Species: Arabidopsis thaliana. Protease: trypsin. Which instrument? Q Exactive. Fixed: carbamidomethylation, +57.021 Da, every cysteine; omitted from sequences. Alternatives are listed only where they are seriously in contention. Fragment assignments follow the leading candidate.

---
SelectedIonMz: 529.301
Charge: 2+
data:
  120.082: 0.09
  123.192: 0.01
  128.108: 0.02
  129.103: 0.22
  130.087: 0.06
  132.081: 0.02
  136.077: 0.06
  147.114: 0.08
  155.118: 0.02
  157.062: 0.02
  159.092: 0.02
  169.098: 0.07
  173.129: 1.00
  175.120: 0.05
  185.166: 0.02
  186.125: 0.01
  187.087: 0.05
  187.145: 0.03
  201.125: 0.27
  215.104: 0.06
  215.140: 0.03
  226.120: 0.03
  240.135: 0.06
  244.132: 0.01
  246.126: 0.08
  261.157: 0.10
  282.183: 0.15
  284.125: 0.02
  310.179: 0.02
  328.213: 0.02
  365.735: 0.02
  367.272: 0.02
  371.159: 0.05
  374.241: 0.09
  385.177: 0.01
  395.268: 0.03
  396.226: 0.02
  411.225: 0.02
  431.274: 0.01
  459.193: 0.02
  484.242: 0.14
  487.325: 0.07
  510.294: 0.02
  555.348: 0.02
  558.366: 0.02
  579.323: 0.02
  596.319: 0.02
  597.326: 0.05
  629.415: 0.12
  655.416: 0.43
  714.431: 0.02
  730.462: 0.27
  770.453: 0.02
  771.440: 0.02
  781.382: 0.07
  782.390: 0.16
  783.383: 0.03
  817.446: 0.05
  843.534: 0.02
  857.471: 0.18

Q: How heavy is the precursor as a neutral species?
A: (m/z − 1.00728) × 2 = 1056.587 Da.

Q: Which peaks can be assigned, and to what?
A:
  147.114 y1+
  261.157 y2+
  374.241 y3+
  487.325 y4+
  558.366 y5+
  655.416 y6+
  328.213 y6++
  770.453 y7+
  857.471 y8+
  201.125 b2+
  129.103 y1-H2O+
  130.087 y1-NH3+
  244.132 y2-NH3+
  385.177 b4-H2O+
  173.129 a2+
  169.098 int PA
  282.183 int PAL
  284.125 int DPA
  371.159 int SDPA
  395.268 int PALI

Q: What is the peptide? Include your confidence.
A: {"SLSDPALINK": "almost certain, 99%"}

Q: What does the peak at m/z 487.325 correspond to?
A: The signal at m/z 487.325 corresponds to y4+, namely the last 4 residues (LINK), charge 1+.